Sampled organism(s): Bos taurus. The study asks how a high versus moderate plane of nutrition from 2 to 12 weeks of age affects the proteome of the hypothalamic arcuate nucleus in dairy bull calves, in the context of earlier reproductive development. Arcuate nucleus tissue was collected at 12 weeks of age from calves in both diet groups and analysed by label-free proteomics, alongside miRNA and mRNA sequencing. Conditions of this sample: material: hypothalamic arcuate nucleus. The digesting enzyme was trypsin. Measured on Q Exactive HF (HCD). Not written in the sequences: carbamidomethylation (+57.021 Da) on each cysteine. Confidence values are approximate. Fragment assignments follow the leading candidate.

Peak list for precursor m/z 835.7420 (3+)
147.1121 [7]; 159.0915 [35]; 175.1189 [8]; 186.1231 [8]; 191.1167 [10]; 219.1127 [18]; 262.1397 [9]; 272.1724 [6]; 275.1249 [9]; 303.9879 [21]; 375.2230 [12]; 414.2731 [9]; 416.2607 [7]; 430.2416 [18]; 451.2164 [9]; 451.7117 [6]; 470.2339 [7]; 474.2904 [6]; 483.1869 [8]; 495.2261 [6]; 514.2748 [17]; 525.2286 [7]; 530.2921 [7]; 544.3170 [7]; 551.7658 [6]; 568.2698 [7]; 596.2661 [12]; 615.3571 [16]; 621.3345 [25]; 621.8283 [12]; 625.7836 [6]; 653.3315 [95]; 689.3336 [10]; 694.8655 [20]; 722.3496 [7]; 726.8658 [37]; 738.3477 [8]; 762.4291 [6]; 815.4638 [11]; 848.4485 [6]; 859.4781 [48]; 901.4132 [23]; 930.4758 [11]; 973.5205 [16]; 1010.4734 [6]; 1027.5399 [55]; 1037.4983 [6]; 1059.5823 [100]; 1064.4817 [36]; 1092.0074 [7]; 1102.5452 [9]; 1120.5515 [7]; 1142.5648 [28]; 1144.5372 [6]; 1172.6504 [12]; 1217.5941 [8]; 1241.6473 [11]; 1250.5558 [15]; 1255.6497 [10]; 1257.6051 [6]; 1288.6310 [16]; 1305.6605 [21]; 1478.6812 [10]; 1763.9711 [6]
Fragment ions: 147.1121: y1, 159.0915: imm W, 414.2731: y4, 451.2164: b8^2+, 514.2748: y11^2+, 625.7836: b10^2+, 738.3477: b7, 815.4638: y9, 901.4132: b8, 930.4758: y10, 1027.5399: y11, 1064.4817: b9, 1142.5648: y12, 1250.5558: b10, 1255.6497: y13, 1478.6812: b12
Hits:
  HLGQTSNYYWIDPDGSGSLGPLK [highly likely]
Chemical formula: C113H165N29O36
Calculated mass: 2504.1972 Da
Share of listed intensity explained: 29%
Protein: Contactin associated protein 2 (CNTNAP2, A0A3Q1MPR3)
Neutral mass: 2504.204 Da
Likely co-fragmented peptide: VSNGAGTM(+15.99)SVSLVADENPFAQGALR (3+, m/z 836.41): 175.1189: y1, 416.2607: y4, 544.3170: y5, 615.3571: y6, 762.4291: y7, 859.4781: y8, 973.5205: y9, 1217.5941: y11, 1288.6310: y12